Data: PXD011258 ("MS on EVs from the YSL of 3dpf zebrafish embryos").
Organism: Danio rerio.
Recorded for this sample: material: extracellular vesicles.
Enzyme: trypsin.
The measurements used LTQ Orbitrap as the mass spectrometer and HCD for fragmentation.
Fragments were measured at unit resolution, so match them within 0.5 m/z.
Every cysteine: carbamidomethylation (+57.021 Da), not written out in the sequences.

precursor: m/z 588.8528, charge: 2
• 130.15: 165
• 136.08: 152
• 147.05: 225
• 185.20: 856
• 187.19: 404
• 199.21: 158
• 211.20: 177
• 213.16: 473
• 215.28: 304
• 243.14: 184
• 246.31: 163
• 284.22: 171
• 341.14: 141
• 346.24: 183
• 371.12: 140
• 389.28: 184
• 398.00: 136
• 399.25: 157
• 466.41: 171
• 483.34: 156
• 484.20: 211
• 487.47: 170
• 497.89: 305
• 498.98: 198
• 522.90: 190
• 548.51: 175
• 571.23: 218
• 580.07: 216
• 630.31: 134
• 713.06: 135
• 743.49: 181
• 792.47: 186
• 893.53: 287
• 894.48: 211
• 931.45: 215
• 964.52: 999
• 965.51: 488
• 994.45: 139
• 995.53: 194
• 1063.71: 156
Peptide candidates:
* LVATGQFTIVK, very high, 99%
Modified residues: none | Chemical formula: C55H93N13O15 | Theoretical neutral mass: 1175.6914 Da | Precursor error: -0.3 ppm | Share of listed intensity explained: 50% | Cleavages seen: 6 of 10 | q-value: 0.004 | Protein's organism: Danio rerio | Cleavage: one end was not made by the enzyme
Labelled peaks: y1 +K 147.05, y2 +V 246.31, y7 792.47, y8 +T 893.53, y9 +A 964.52, y10 +V 1063.71, b2 +LV 213.16, b3 +A 284.22, b9 931.45, y1-NH3 130.15, a2 185.20, prec-H2O++ 580.07, y8 isotope 894.48, y9 isotope 965.51